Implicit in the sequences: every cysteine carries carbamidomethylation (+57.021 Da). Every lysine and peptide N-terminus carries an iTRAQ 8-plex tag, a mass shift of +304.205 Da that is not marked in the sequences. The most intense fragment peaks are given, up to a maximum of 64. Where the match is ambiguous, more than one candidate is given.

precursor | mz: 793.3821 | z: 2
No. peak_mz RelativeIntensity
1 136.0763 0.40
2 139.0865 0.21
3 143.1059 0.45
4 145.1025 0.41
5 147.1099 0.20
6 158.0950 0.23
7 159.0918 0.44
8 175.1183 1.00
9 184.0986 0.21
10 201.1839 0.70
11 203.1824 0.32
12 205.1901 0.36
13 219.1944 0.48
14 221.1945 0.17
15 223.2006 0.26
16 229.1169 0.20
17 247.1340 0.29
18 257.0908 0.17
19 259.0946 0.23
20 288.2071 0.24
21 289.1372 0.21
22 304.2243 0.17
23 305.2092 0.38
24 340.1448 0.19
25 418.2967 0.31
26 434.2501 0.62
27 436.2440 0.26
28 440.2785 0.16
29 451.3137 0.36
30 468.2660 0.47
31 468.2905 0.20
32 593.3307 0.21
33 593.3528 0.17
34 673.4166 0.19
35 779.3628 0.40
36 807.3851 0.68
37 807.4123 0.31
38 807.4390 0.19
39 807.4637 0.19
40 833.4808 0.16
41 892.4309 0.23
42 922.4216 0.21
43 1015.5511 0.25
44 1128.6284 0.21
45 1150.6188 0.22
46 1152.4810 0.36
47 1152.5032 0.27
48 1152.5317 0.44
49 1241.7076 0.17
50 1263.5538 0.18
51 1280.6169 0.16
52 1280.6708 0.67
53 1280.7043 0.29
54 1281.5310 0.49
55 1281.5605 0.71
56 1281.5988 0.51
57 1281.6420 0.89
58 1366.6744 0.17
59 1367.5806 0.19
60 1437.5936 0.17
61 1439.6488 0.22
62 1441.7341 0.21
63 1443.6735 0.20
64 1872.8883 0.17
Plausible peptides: {"ETEDLMAWMR": 0.99}
Modifications: only the fixed ones
Chemical formula: C61[13C]7H108N17[15N]O21S2
Calculated monoisotopic mass: 1584.7583 Da
Precursor mass error: -5.5 ppm
Bonds covered: 5 of 9
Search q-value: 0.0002
Protein: Histidine kinase/HSP90-like ATPase domain-containing protein (TRAP1, A0ABI7WSF0)
Protein positions: 592-601
Species: Felis catus
Stretches of unproven order: T2-E3, L5-W8
Peak identities: [(175.1183, "y1"), (807.4123, "y6"), (922.4216, "y7"), (1152.5317, "y9"), (434.2501, "b1"), (779.3628, "b4"), (1280.6169, "b8"), (158.0950, "y1-NH3"), (289.1372, "y2-NH3"), (159.0918, "immonium W"), (305.2092, "cleaved tag")]

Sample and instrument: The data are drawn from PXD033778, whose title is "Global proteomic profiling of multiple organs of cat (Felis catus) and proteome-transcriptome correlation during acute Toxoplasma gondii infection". The biological material was derived from Felis catus. Sample details: time: 7 days post-infection. The digestion used trypsin. The data come from TripleTOF 5600.